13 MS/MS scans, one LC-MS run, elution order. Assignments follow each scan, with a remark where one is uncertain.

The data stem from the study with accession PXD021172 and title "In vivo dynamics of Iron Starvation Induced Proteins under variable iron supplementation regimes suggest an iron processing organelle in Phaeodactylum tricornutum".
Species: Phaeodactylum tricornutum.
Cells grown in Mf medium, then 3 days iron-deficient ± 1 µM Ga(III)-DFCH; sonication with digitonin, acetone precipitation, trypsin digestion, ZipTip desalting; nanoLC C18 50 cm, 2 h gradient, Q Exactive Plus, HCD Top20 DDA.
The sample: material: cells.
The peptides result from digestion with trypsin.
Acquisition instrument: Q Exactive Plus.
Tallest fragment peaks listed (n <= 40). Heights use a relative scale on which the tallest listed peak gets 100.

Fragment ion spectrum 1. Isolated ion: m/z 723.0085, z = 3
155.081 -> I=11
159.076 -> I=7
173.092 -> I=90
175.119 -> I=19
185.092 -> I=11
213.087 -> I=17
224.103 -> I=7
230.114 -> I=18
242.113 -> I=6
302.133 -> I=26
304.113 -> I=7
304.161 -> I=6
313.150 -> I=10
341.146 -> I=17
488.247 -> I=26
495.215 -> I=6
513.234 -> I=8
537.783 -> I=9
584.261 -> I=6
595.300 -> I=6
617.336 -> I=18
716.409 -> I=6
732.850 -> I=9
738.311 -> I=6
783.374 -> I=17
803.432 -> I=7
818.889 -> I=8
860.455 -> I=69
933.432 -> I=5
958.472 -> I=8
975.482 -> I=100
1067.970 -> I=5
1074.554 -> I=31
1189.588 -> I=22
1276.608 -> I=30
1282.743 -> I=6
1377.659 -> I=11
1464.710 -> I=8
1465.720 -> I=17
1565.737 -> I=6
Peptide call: TAETGAATSTSDVN[Deamidated]GSVGQKER
Confidence in the match: 99%
Peak labels: y1 +R (175.119), y2 +E (304.161), y5 +GQK (617.336), y6 +V (716.409), y7 +S (803.432), y8 +G (860.455), y9 +N[Deamidated] (975.482), y9²⁺ (488.247), y10 +V (1074.554), y10²⁺ (537.783), y11 +D (1189.588), y11²⁺ (595.300), y12 +S (1276.608), y13 +T (1377.659), y14 +S (1464.710), y14²⁺ (732.850), y15 +T (1565.737), y15²⁺ (783.374), y16²⁺ +A (818.889), y19²⁺ +TGA (933.432), b2 +TA (173.092), b3 +E (302.133), y9-NH3 (958.472), b2-H2O (155.081), b6-H2O (513.234), b7-H2O (584.261), internal TG (159.076), internal TGA (230.114), internal TSD (304.113)

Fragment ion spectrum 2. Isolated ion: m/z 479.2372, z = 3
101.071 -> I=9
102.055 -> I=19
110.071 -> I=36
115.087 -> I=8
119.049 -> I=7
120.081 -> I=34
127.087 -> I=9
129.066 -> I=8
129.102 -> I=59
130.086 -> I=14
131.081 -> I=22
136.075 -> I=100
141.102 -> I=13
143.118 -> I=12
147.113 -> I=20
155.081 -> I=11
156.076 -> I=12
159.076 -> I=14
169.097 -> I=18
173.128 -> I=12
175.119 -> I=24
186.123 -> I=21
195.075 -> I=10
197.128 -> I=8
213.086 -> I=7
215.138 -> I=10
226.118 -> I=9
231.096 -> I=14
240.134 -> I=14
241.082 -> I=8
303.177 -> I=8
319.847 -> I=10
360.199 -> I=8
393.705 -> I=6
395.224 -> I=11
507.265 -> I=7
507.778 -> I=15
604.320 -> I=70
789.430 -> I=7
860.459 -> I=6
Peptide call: EEYGPAK[Carbamidomethyl]PFGGAR
Confidence in the match: 90%
Peak labels: y1 +R (175.119), y3 +GA (303.177), y4 +G (360.199), y5 +F (507.265), y6 +P (604.320), y7 +K[Carbamidomethyl] (789.430), y7²⁺ (395.224), y10²⁺ +GPA (507.778), b2-H2O (241.082), a1 (102.055), a2 (231.096), internal GA-CO (101.071), internal GP-CO (127.087), internal GA (129.066), internal PA-CO (141.102), internal GP (155.081), internal PA (169.097), internal GPA (226.118), immonium F (120.081), immonium Y (136.075)

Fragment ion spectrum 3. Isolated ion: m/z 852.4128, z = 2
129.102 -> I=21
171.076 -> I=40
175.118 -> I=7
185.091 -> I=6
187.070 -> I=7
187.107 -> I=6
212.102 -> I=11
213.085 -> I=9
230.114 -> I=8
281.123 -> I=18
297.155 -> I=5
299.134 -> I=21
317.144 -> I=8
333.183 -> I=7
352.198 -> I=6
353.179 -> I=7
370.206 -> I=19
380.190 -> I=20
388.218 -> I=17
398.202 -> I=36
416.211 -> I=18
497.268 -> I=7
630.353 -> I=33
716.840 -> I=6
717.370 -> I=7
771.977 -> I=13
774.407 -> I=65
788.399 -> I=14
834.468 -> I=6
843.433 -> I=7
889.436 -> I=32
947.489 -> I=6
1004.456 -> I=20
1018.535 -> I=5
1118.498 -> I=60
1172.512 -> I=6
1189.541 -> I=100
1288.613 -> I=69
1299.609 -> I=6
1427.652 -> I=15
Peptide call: unknown

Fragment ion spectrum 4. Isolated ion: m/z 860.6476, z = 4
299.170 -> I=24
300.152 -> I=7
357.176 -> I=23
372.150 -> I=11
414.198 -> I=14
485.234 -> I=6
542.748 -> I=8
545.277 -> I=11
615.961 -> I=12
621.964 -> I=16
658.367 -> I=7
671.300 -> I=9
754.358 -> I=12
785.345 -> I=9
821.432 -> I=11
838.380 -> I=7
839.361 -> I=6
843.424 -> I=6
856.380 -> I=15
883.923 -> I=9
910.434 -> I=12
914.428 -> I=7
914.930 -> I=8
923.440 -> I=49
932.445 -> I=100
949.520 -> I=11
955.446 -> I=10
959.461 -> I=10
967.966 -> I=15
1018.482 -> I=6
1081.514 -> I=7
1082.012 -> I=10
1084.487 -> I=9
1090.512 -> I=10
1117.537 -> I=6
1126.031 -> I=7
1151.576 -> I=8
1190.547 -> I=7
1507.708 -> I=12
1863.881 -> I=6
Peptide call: unassigned

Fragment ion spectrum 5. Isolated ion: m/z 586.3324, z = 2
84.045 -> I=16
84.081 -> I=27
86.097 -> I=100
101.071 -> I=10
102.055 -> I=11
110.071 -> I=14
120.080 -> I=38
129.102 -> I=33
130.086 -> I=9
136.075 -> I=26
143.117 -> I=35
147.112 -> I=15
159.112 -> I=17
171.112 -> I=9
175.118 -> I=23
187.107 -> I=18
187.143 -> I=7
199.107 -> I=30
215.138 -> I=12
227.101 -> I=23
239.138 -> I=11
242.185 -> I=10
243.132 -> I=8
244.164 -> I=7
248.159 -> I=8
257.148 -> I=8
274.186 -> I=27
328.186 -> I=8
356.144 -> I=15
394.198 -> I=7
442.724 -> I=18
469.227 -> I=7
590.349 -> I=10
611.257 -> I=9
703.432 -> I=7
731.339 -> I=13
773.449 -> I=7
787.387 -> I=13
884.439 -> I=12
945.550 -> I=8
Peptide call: PEELITLQTK
Confidence in the match: 99%
Peak labels: y1 +K (147.112), y2 +T (248.159), y5 +TLQ (590.349), y6 +I (703.432), y8 +EL (945.550), b2 +PE (227.101), b3 +E (356.144), b4 +L (469.227), y1-H2O (129.102), y1-NH3 (130.086), a2 (199.107), immonium E-H2O (84.045), immonium K-NH3 (84.081), immonium L/I (86.097), immonium Q (101.071), immonium E (102.055)

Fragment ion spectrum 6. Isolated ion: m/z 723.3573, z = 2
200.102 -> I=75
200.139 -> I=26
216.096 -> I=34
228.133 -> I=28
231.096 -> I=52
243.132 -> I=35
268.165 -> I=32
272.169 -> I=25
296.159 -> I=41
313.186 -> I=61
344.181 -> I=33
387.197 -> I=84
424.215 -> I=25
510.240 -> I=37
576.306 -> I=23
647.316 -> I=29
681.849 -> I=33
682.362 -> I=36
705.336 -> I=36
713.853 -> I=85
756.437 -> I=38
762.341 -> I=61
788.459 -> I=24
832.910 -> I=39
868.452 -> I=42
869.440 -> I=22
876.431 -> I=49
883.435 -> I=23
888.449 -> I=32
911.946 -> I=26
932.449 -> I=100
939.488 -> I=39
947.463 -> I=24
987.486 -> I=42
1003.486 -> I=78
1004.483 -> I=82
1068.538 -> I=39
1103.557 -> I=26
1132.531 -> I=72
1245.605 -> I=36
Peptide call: QAIEAGIDM[Oxidation]IPDR selected as M+1
Confidence in the match: 99%
Peak labels: y3 +PDR (387.197), y5 +M[Oxidation]I (647.316), y6 +D (762.341), y8 +GI (932.449), y9 +A (1003.486), y10 +E (1132.531), y11 +I (1245.605), b2 +QA (200.102), b3 +I (313.186), y8-CH4SO (868.452), y9-CH4SO (939.488), b3-NH3 (296.159), b4-H2O (424.215), precursor-H2O²⁺ (713.853), internal IE (243.132), y9 13C (1004.483)

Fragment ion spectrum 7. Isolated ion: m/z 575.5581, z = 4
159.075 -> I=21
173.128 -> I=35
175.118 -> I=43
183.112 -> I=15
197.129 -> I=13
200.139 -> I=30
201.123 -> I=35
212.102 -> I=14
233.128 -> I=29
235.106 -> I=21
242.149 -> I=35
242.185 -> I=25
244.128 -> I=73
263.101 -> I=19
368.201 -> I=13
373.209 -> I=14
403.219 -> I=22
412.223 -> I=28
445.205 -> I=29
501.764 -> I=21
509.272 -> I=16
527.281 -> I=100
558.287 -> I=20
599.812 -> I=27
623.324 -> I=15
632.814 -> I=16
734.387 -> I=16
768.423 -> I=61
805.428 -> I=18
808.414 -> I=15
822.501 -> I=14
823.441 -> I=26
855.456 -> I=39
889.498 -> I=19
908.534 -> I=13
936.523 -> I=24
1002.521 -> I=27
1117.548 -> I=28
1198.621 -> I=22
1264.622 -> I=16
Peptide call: VPNRPGTLSLFDFSP[Oxidation]KPGPEK
Confidence in the match: 40%
Could also be: something unlisted, probability 60%
Peak labels: y3 +PEK (373.209), y5 +PG (527.281), y7 +P[Oxidation]K (768.423), y8 +S (855.456), y9 +F (1002.521), y9²⁺ (501.764), y10 +D (1117.548), y11 +F (1264.622), y11²⁺ (632.814), b2 +VP (197.129), y4-H2O (412.223), y5-H2O (509.272), internal PNR (368.201), internal PNRPGT (623.324)

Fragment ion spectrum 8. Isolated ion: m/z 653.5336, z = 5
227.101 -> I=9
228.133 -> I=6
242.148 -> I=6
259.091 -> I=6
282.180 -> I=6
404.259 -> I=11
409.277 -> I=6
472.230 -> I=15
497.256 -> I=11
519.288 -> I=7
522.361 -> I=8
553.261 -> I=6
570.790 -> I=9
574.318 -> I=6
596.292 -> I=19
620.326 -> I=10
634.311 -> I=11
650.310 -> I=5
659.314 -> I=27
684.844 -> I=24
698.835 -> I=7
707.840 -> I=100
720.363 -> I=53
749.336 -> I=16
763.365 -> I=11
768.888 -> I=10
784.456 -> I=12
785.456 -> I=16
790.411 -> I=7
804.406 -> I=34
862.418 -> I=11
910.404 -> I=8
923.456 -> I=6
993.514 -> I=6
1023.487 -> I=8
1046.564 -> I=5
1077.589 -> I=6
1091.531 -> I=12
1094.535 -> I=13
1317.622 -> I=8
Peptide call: KLSGDNQLHFVEAPALQPPETQIDDDTKR selected as M+1
Confidence in the match: 99%
Peak labels: y3 +TKR (404.259), y4 +D (519.288), y5 +D (634.311), y6 +D (749.336), y7 +I (862.418), y9 +TQ (1091.531), y11 +PE (1317.622), y11²⁺ (659.314), y12²⁺ +P (707.840), y12³⁺ (472.230), b9 (993.514), b9²⁺ (497.256), b10²⁺ +F (570.790), b11²⁺ +V (620.326), b12²⁺ +E (684.844), b13²⁺ +A (720.363), b14²⁺ +P (768.888), b15²⁺ +A (804.406), y11-H2O²⁺ (650.310), y12-H2O²⁺ (698.835), internal PE (227.101), internal QL (242.148), internal PAL (282.180), internal PPETQ (553.261)

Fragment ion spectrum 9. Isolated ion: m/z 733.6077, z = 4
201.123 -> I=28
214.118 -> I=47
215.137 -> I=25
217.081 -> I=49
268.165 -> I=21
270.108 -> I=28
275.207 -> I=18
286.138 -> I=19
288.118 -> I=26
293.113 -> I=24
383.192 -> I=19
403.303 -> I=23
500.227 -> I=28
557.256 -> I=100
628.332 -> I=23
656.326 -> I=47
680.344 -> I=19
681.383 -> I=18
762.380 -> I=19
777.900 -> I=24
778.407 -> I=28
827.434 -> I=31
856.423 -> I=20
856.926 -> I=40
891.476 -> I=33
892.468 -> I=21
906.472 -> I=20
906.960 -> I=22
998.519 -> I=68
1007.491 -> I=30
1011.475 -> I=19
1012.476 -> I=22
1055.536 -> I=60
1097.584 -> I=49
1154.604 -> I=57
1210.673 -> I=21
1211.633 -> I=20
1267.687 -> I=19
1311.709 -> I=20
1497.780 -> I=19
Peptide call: [Carbamidomethyl]-VGLDDVYEGNSEVDATIVSTEYDKKK
Confidence in the match: 40%
Could also be: something unlisted, probability 60%
Peak labels: y2 +KK (275.207), y3 +K (403.303), y8 (998.519), y9 +V (1097.584), y10 +I (1210.673), y11 +T (1311.709), y13 +DA (1497.780), y16²⁺ +SEV (906.960), b2 +[Carbamidomethyl]-VG (214.118), b5 +LDD (557.256), b6 +V (656.326), a6 (628.332), internal DAT-H2O (270.108), internal GLD (286.138), internal DAT (288.118)

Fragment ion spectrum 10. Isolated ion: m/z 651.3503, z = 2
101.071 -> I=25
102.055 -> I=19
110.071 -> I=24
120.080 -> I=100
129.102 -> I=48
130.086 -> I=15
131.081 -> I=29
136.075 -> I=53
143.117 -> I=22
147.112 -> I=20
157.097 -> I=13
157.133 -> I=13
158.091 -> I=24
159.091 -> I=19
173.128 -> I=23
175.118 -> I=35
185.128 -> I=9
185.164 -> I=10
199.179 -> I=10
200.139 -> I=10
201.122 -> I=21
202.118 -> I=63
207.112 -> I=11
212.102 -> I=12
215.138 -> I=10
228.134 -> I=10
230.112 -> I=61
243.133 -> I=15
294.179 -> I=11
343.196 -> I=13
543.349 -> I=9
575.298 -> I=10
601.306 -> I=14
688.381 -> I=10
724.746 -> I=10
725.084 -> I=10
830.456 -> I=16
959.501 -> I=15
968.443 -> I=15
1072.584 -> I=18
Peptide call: [Carbamidomethyl]-TALEAAIEDAIK
Confidence in the match: 60%
Could also be: something unlisted, probability 40%
Peak labels: y1 +K (147.112), y5 (575.298), y6 +I (688.381), y8 +AA (830.456), y9 +E (959.501), y10 +L (1072.584), b2 +[Carbamidomethyl]-TA (230.112), b3 +L (343.196), y1-H2O (129.102), y1-NH3 (130.086), b2-H2O (212.102), a1 (131.081), a2 (202.118), immonium E (102.055)

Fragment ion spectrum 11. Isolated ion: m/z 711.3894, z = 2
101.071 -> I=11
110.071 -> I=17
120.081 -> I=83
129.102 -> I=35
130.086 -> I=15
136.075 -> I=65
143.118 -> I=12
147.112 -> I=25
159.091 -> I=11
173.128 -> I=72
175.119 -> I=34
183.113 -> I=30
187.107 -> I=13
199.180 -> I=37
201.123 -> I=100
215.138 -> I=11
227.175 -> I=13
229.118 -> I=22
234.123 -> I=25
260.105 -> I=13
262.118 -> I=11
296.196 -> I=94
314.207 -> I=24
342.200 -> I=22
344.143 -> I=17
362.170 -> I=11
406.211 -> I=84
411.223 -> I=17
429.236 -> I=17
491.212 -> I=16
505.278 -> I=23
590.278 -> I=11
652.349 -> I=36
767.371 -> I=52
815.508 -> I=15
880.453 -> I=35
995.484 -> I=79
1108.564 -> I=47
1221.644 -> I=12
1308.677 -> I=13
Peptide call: ISLLDIDFVC[Carbamidomethyl]VK
Confidence in the match: 75%
Could also be: something unlisted, probability 25%
Peak labels: y1 +K (147.112), y3 +C[Carbamidomethyl]V (406.211), y4 +V (505.278), y5 +F (652.349), y6 +D (767.371), y7 +I (880.453), y8 +D (995.484), y9 +L (1108.564), y10 +L (1221.644), y11 +S (1308.677), b2 +IS (201.123), b3 +L (314.207), y1-H2O (129.102), y1-NH3 (130.086), b2-H2O (183.113), b3-H2O (296.196), a2 (173.128), internal LL-CO (199.180), internal LL (227.175), internal LD (229.118), internal VC[Carbamidomethyl] (260.105), internal LLD (342.200), internal DID (344.143), internal DFV (362.170), internal SLLD (429.236), internal DIDF (491.212), immonium F (120.081)

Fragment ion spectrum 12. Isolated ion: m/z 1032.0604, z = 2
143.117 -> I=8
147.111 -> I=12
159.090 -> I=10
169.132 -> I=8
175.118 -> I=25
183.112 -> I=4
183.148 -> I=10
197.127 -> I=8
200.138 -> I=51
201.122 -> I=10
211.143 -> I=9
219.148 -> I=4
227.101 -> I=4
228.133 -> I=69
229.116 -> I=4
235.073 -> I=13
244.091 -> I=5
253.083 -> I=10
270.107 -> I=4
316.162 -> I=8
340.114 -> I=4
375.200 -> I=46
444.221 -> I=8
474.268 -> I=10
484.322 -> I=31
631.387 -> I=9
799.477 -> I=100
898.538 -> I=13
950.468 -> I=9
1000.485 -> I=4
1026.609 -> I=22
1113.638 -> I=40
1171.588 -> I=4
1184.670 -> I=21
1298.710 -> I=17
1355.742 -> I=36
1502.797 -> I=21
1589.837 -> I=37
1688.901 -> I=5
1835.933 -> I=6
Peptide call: [Carbamidomethyl]-GIFVSFGNASGAVPAFPVLR
Confidence in the match: 70%
Could also be: something unlisted, probability 30%
Peak labels: y1 +R (175.118), y4 +PVL (484.322), y5 +F (631.387), y7 +PA (799.477), y8 +V (898.538), y10 +GA (1026.609), y11 +S (1113.638), y12 +A (1184.670), y13 +N (1298.710), y14 +G (1355.742), y15 +F (1502.797), y16 +S (1589.837), y17 +V (1688.901), b2 +[Carbamidomethyl]-GI (228.133), b3 +F (375.200), b4 +V (474.268), b9 (950.468), a2 (200.138), internal VP-CO (169.132), internal VP (197.127), internal PAF (316.162)

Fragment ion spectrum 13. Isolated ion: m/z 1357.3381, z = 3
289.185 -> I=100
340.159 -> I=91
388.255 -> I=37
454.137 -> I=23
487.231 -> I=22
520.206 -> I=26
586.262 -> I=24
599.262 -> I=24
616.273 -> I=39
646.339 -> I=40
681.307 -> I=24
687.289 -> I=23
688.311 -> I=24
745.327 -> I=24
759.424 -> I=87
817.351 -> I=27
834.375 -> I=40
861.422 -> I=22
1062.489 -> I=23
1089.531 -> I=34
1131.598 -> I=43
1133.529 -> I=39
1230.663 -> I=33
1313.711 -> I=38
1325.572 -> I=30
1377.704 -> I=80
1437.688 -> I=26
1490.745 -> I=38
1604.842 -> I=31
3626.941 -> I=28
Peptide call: EVAPNQFEFAPLYGTNTTQIDQNIM[Oxidation]VMQIIEEVAAK selected as M+1
Confidence in the match: 90%
Peak labels: y3 +AAK (289.185), y4 +V (388.255), y6 +EE (646.339), y7 +I (759.424), y10 +MQI (1131.598), y11 +V (1230.663), y12 +M[Oxidation] (1377.704), y14 +NI (1604.842), b9 (1062.489), b10 +A (1133.529), y12-CH4SO (1313.711), internal PNQ (340.159), internal PNQF (487.231), internal PNQFE (616.273)